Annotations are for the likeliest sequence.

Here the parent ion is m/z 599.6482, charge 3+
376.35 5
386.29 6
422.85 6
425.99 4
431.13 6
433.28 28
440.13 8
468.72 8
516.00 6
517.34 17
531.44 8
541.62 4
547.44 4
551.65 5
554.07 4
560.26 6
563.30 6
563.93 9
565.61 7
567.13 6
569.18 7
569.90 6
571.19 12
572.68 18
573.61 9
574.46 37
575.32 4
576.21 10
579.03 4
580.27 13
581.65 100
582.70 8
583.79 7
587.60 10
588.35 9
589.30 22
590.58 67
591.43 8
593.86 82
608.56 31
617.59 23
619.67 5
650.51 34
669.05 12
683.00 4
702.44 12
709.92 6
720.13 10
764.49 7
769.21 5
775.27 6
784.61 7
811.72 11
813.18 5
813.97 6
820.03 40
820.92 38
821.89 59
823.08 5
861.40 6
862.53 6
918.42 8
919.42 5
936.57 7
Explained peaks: 376.35 -> y1 | 433.28 -> y2 | 650.51 -> y4 | 764.49 -> y5 | 386.29 -> b1 | 440.13 -> b5²⁺ | 936.57 -> b6 | 517.34 -> b7²⁺ | 574.46 -> b8²⁺ | 576.21 -> y3-NH3 | 589.30 -> b3-NH3 | 702.44 -> b4-NH3 or b11-H2O²⁺ | 593.86 -> precursor-H2O³⁺
Proposed sequence: [+229.1629]-RYGIC[+57.0215]GPNGC[+57.0215]GK[+229.1629]
Reliability: almost certain, 99%
Other contenders: -
Chemical formula: C70[13C]8H127N21[15N]2O21S2; Mass error: +0.0 ppm; Matched intensity: 29%; Cleavages seen: 7 of 11; Species: Saccharomyces cerevisiae; Observed mass: 1795.923 Da; Residues the ladder does not order: Y2-C5, G9-C10

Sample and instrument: Sampled organism(s): Saccharomyces cerevisiae. The sample: run type: fraction series; method: TMT 2-plex, multinotch SPS-MS3, Orbitrap Fusion; fraction: super-fraction 7. Expect fragment mass errors of up to 0.5 m/z.